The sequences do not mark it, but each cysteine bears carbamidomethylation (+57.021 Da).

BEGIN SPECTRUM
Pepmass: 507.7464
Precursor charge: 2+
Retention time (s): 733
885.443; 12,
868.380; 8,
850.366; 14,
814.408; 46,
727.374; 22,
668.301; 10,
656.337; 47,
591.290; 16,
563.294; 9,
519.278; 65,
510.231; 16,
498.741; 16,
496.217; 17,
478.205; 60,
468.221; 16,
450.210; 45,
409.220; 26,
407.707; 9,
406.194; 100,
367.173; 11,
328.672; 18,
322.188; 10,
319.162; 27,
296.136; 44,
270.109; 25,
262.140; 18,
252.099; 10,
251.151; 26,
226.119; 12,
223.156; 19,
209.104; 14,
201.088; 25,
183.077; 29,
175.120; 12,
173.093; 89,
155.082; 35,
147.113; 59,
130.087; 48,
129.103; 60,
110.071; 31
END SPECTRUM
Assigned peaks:
  147.113 y1
  262.140 y2
  319.162 y3
  406.194 y4
  519.278 y5
  656.337 y6
  328.672 y6 2+
  727.374 y7
  814.408 y8
  407.707 y8 2+
  885.443 y9
  201.088 b2
  496.217 b5
  868.380 b9
  129.103 y1-H2O
  130.087 y1-NH3
  183.077 b2-H2O
  270.109 b3-H2O
  478.205 b5-H2O
  591.290 b6-H2O
  850.366 b9-H2O
  173.093 a2
  468.221 a5
  498.741 parent-H2O 2+
  209.104 internal-AH
  223.156 internal-HI-CO
  251.151 internal-HI
  296.136 internal-SAH
  322.188 internal-AHI
  367.173 internal-ASAH
  409.220 internal-SAHI
  110.071 immonium H
Likeliest peptide: EASAHISGDK
Match confidence: 99%
Competing matches: none in contention
Modified residues: none; Chemical formula: C41H67N13O17; Calculated monoisotopic mass: 1013.4778 Da; Error: +0.5 ppm; Protein: Microtubule-associated protein 2 (MAP2, P11137); Organism: Homo sapiens; Order not shown by the fragments: none

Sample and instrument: The sample was prepared from Homo sapiens. Sample conditions: clinical group: histologically normal; time: adult; material: frontal cortex; extract: SDS-PAGE gel protein fractionation; method: gel fractionation, LTQ Orbitrap Elite; fraction: 02. Enzyme used for proteolysis: trypsin. The peptide ions were fragmented by HCD.